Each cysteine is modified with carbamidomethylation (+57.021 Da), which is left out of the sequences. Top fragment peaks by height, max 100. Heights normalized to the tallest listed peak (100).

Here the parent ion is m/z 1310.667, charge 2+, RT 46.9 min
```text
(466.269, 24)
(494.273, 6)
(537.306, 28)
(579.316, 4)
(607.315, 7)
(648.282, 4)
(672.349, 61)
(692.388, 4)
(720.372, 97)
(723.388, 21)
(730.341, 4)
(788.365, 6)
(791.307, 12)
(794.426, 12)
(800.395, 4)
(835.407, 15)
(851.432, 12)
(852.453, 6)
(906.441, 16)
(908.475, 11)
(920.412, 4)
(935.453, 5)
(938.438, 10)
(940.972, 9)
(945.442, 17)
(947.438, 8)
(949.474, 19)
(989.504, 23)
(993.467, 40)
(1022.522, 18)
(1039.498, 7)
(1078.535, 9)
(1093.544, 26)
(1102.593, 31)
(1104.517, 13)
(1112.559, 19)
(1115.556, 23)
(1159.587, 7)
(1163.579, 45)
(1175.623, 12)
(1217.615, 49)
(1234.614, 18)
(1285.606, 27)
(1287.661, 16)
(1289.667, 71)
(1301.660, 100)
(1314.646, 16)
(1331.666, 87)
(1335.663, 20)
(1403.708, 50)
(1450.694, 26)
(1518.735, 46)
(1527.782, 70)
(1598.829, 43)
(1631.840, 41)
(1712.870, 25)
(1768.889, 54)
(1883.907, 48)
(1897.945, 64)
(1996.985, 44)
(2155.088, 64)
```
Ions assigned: 466.269 y4; 537.306 y5; 723.388 y6; 794.426 y7; 908.475 y8; 1022.522 y9; 1093.544 y10; 1289.667 y12; 1403.708 y13; 1518.735 y14; 1631.840 y15; 1768.889 y16; 1883.907 y17; 1996.985 y18; 1112.559 y20++; 852.453 b8; 989.504 b9; 1102.593 b10; 1217.615 b11; 1331.666 b12; 1527.782 b14; 1598.829 b15; 1712.870 b16; 1897.945 b18; 949.474 b18++; 2155.088 b20; 607.315 b6-NH3; 835.407 b8-NH3; 1314.646 b12-NH3; 940.972 b18-NH3++; 1301.660 prec-H2O++
Best candidate: GPLENLLDHLDNPVANNAWAFATK
Estimated confidence: very high, 99%
Next best: none in contention
Calculated mass: 2619.3082 Da
Share of listed intensity explained: 68%
Backbone bonds with an ion: 15 of 23
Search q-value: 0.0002
Taxon: Arabidopsis thaliana
Precursor neutral mass: 2619.319 Da

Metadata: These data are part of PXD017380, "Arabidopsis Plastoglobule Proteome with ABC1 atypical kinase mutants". The sample under study is from Arabidopsis thaliana. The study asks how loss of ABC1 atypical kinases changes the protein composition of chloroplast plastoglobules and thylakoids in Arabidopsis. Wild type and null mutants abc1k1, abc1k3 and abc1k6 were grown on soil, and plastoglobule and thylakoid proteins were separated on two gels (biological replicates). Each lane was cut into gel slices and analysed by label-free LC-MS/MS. The sample: strain: Col-0; time: 2.5 weeks growth; medium: soil, 16 hour photoperiod. Proteolysis was carried out with trypsin. Acquired on Q Exactive.